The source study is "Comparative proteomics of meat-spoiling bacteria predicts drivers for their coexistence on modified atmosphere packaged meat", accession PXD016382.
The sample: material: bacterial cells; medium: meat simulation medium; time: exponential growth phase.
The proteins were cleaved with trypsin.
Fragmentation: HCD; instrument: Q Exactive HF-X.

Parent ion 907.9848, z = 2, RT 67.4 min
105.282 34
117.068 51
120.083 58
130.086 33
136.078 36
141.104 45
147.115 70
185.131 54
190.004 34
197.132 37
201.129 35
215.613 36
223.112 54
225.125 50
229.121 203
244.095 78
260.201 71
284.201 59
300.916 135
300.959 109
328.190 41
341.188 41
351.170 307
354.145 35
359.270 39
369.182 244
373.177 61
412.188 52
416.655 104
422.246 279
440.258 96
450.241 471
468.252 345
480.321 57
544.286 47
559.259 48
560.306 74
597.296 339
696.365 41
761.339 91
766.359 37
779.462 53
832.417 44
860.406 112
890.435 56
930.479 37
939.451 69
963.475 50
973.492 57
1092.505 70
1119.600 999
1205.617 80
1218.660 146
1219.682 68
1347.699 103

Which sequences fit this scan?
(pyro)-QIGSVEVPQDAFMAVLK, 99%

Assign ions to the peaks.
147.115 [y1], 260.201 [y2], 359.270 [y3], 779.462 [y7], 1119.600 [y10], 560.306 [y10²⁺], 1218.660 [y11], 1347.699 [y12], 225.125 [b2], 369.182 [b4], 468.252 [b5], 597.296 [b6], 696.365 [b7], 130.086 [y1-NH3], 351.170 [b4-H2O], 450.241 [b5-H2O], 197.132 [a2], 341.188 [a4], 440.258 [a5], 229.121 [int(VE)], 244.095 [int(QD)], 284.201 [int(AVL)], 328.190 [int(VEV)], 373.177 [int(GSVE)], 412.188 [int(PQDA)], 559.259 [int(PQDAF)], 120.083 [immonium F]

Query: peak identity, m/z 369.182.
What appears at m/z 369.182 is b4, namely the first 4 residues (QIGS), charge 1+.

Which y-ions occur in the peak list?
y1, y2, y3, y7, y10, y11 and y12.

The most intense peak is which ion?
The peak at m/z 1119.600 is y10: the last 10 residues (PQDAFMAVLK), charge 1+.